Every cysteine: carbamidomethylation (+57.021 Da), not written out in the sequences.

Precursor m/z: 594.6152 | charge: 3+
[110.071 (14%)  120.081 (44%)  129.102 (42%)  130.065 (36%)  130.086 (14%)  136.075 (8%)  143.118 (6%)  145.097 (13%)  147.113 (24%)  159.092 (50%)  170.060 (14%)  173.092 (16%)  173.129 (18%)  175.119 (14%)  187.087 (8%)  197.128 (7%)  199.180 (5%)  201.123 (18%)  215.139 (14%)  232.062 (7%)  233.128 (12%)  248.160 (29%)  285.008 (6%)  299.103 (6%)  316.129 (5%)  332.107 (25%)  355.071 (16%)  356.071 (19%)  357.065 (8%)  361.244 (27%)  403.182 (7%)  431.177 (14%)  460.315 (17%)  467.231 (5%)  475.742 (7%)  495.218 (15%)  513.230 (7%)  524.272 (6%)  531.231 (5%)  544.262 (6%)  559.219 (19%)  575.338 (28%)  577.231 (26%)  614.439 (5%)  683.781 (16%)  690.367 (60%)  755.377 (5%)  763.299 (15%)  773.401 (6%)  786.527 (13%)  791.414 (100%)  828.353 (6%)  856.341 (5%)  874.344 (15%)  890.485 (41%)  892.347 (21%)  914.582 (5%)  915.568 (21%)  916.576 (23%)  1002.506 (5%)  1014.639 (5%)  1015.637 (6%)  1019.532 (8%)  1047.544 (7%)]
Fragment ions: y_1 (147.113); y_2 (248.160); y_3 (361.244); y_4 (460.315); y_5 (575.338); y_6 (690.367); y_7 (791.414); y_8 (890.485); y_9 (1019.532); b_6 (577.231); b_7 (763.299); b_8 (892.347); y_1-H2O (129.102); y_1-NH3 (130.086); y_7-H2O (773.401); y_9-NH3 (1002.506); b_6-CH4SO (513.230); b_6-H2O (559.219); b_8-CH4SO (828.353); b_8-H2O (874.344); int(VT-CO) (173.129); int(LT-H2O) (197.128); int(VT) (201.123); int(LT) (215.139); int(WE) (316.129); int(TDD) (332.107); int(VTDD) (431.177); imm. W (159.092)
Assignment: DGSM[Oxidation]GLWEVTDDVLTK
ID confidence: 99%
Lower-ranked matches: -
Mass error: +2.7 ppm
Explained intensity: 61%
Bonds covered: 10 of 15
Protein match: DDB1- and CUL4-associated factor 12 (DCAF12, Q5T6F0)
Protein positions: 204-219

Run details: The sample under study is from Homo sapiens. Protease: trypsin. The technique used to fragment the peptides was HCD.